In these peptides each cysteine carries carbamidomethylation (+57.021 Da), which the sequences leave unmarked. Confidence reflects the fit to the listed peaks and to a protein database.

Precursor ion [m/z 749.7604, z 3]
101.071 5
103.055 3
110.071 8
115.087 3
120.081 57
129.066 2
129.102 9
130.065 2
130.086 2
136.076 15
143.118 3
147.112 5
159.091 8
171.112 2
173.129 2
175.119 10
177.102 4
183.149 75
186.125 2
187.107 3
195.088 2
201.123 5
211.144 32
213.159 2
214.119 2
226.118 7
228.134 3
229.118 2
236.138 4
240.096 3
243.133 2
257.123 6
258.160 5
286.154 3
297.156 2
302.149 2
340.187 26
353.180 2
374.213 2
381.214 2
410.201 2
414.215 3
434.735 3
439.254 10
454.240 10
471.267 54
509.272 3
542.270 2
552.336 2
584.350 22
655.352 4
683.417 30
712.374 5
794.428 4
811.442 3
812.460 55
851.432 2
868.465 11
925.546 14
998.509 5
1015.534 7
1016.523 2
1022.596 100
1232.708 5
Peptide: WVQQLGVGFPLPIEVLPQAR
P(correct): 99%
Molecular formula: C107H167N27O26
Calculated mass: 2246.2576 Da
Precursor error: +0.8 ppm
Matched intensity: 87%
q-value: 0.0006
Annotated peaks:
ion	m/z
immonium Q	101.071
immonium F	120.081
internal LG-28	143.118
immonium W	159.091
internal LG	171.112
y1	175.119
internal PL-28	183.149
internal EV-28	201.123
internal PL	211.144
internal VL	213.159
internal GVG	214.119
internal PQ	226.118
internal VQ	228.134
internal EV	229.118
y4^2	236.138
internal IE	243.133
internal QQ	257.123
a2	258.160
b2	286.154
internal PQA	297.156
internal GFP	302.149
internal PIE	340.187
y3	374.213
b3	414.215
internal PIEV	439.254
y4-17	454.240
y4	471.267
b4	542.270
internal PIEVL	552.336
y5	584.350
b5	655.352
y6	683.417
b6	712.374
b7	811.442
y7	812.460
b8-17	851.432
b8	868.465
y8	925.546
b9-17	998.509
b9	1015.534
y9	1022.596

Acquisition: The protease used was trypsin. Instrument = Q Exactive. Peaks come from MaxQuant's processed lists, in which most multiply charged fragments are given as 1+.